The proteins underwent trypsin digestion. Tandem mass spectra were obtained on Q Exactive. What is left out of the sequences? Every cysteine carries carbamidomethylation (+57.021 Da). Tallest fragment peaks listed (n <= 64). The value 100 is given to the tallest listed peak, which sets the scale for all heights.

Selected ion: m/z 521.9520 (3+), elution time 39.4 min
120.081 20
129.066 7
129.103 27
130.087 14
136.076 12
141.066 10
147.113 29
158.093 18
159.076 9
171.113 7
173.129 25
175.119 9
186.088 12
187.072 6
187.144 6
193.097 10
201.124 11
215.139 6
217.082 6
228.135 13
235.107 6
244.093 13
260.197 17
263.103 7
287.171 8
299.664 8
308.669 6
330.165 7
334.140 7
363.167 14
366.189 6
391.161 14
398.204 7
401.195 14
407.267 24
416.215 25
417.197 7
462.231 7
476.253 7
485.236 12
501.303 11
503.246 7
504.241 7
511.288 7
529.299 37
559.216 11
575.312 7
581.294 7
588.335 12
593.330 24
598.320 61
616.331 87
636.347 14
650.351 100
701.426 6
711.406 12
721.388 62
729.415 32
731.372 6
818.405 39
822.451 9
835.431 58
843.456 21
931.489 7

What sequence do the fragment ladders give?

A precursor at m/z 521.9520 with charge 3+ means a neutral mass of 1562.834 Da.

y-ion series, C-terminus onward, starting at 19.018 (water plus a proton):
y1 147.113: +128.095 = K
y2 260.197: +113.084 = L/I
y3 407.267: +147.070 = F
y? 593.330: +186.063 = possibly W, or A + D, or E + G (order not shown)
y? 650.351: +57.021 = G
y? 721.388: +71.037 = A
y? 835.431: +114.043 = N
The whole peptide (MH+) lies 728.41 above the last y ion, matching residues not identified by this step

b series, read from the N-terminus, starting from a proton (1.007):
b? 287.171: +286.164 = residues not identified by this step
b? 416.215: +129.044 = E
b? 529.299: +113.084 = L/I
b? 616.331: +87.032 = S
b? 729.415: +113.084 = L/I
b? 843.456: +114.041 = N

What the steps support is [286.164]ELSLNAG[186.063]FLK; they leave the rest open. L is written for L/I.

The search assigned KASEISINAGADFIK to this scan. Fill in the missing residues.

286.164 Da is KAS, whose residues add up to 286.164.
186.063 Da is AD, whose residues add up to 186.064.
Whole peptide: calculated 1562.830 Da, measured 1562.834.

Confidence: high, 99%
Assigned peaks: F immonium at 120.081, AG internal at 129.066, y1-18 at 129.103, y1-17 at 130.087, AS-18 internal at 141.066, y1 at 147.113, NA-28 internal at 158.093, AS internal at 159.076, IS-28 internal at 173.129, NA internal at 186.088, AD internal at 187.072, IS internal at 201.124, SE internal at 217.082, IN internal at 228.135, DF-28 internal at 235.107, GAD internal at 244.093, y2 at 260.197, DF internal at 263.103, b3 at 287.171, b6-18^2 at 299.664, b6^2 at 308.669, SEI internal at 330.165, ADF internal at 334.140, GADF internal at 391.161, b4-18 at 398.204, y3 at 407.267, b4 at 416.215, SEIS internal at 417.197, a5 at 501.303, b5-18 at 511.288, b5 at 529.299, a6 at 588.335, y5 at 593.330, b6-18 at 598.320, b6 at 616.331, y6 at 650.351, a7 at 701.426, b7-18 at 711.406, y7 at 721.388, b7 at 729.415, y8-17 at 818.405, y8 at 835.431, b8 at 843.456, y9-17 at 931.489